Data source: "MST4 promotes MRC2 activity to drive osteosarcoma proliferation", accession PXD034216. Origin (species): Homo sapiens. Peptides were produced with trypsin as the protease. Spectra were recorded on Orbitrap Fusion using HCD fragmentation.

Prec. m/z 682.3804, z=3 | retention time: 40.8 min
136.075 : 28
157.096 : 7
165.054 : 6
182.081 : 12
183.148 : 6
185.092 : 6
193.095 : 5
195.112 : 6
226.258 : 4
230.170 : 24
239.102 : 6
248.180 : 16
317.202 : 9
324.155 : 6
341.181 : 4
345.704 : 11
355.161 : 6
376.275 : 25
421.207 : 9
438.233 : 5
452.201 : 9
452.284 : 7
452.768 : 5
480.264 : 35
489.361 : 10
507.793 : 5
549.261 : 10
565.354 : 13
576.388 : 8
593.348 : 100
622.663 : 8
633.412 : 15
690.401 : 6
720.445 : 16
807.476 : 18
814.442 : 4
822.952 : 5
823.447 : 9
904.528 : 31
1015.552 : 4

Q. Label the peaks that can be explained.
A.
  376.275 y1 +K[+229.1629]
  489.361 y2 +L
  576.388 y3 +S
  633.412 y4 +G
  720.445 y5 +S
  807.476 y6 +S
  904.528 y7 +P
  452.768 y7++
  317.202 b1 +[+229.1629]-S
  480.264 b2 +Y
  593.348 b3 +L
  690.401 b4 +P
  1015.552 y8-NH3
  507.793 y8-H2O++
  565.354 a3
  157.096 internal-PS-CO
  185.092 internal-PS
  195.112 internal-PP
  324.155 internal-PPE
  355.161 internal-PEQ
  421.207 internal-PPPE
  549.261 internal-PPPEQ
  136.075 imm. Y
  230.170 cleaved tag

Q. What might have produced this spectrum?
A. {"[+229.1629]-SYLPPPEQPSSGSLK[+229.1629]": "99%"}

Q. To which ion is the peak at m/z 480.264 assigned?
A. m/z 480.264 is b2: the first 2 residues (SY), charge 1+.

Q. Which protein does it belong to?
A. RNA-binding protein 26 (RBM26, Q5T8P6), residues 80 to 94.

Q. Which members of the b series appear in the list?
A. b1, b2, b3 and b4.